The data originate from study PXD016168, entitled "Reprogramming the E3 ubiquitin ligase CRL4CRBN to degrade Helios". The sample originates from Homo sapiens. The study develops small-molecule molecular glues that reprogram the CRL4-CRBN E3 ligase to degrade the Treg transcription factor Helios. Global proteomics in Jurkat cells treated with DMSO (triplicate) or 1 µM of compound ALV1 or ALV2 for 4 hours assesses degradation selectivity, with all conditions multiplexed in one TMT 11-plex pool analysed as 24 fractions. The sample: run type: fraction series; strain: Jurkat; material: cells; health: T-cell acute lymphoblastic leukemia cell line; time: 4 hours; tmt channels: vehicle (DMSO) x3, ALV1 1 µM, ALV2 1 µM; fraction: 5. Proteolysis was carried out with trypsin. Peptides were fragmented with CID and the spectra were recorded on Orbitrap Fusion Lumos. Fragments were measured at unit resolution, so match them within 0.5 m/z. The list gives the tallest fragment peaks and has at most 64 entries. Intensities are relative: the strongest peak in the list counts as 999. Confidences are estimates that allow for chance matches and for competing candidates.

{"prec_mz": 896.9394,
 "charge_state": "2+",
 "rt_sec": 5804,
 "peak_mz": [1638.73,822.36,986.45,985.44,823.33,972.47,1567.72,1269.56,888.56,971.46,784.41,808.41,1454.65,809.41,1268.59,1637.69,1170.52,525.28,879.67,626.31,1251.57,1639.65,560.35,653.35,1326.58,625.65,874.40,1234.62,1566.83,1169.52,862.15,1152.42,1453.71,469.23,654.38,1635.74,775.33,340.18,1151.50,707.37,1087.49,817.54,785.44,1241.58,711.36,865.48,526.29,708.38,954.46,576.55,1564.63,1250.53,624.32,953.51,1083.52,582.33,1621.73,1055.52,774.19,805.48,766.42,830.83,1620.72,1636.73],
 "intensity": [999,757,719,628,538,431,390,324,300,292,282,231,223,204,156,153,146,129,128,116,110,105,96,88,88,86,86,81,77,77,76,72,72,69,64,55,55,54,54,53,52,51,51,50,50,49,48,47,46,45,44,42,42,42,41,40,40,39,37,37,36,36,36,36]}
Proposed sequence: [TMT6plex]-SNEFDYPSVGQLAH (prob. 0.99)
Modified residues: a TMT 6/10/11-plex tag on the N-terminus | Molecular formula: C77[13C]4H118N19[15N]O26 | Monoisotopic mass: 1791.8631 Da | Precursor error: +0.7 ppm | Explained intensity: 35% | Specificity: one end was not made by the enzyme | Stretches of unproven order: S1-E3, G10-Q11
Peak labels: y3 = 340.18, y5 = 525.28, y5 M+1 = 526.29, b3 = 560.35, y6 = 624.32, b4 = 707.37, y7 = 711.36, b5-NH3 = 805.48, y8 = 808.41, b5 = 822.36, y9-H2O = 953.51, y9-NH3 = 954.46, y9 = 971.46, b6 = 985.44, b8-H2O = 1151.50, b8-NH3 = 1152.42, b8 = 1169.52, b9-H2O = 1250.53, b9-NH3 = 1251.57, b9 = 1268.59, b11 = 1453.71, b12 = 1566.83, b13-NH3 = 1620.72, b13-NH3 M+1 = 1621.73, b13 = 1637.69